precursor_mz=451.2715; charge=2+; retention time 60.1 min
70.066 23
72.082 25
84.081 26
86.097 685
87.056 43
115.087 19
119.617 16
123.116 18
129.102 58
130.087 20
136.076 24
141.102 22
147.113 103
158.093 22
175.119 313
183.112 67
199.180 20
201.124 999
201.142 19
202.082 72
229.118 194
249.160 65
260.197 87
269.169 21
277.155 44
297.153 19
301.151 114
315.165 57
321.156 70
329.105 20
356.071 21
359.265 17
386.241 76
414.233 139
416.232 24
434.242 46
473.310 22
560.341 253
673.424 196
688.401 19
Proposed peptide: DLISNVLK
Reliability: 99%
Modifications: none; Chemical formula: C40H72N10O13; Calculated monoisotopic mass: 900.5280 Da; Error: +0.5 ppm; Explained intensity: 76%; Backbone bonds with an ion: 6 of 7; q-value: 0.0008; Observed mass: 900.528 Da; Residues whose order the peaks leave open: D1-L2
Annotated peaks: imm V 72.082; imm K-17 84.081; imm L/I 86.097; imm N 87.056; y1-18 129.102; y1-17 130.087; y1 147.113; a2 201.124; internal-SN 202.082; b2 229.118; y2 260.197; internal-ISN-18 297.153; internal-SNV 301.151; internal-ISN 315.165; y3 359.265; internal-ISNV 414.233; y4 473.310; y5 560.341; y6 673.424

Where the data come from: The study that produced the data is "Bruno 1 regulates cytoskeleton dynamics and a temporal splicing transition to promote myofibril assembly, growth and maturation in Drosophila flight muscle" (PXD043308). Sample species: Drosophila melanogaster. Recorded for this sample: material: flight muscle. The digesting enzyme was trypsin. Measured on Q Exactive HF (HCD).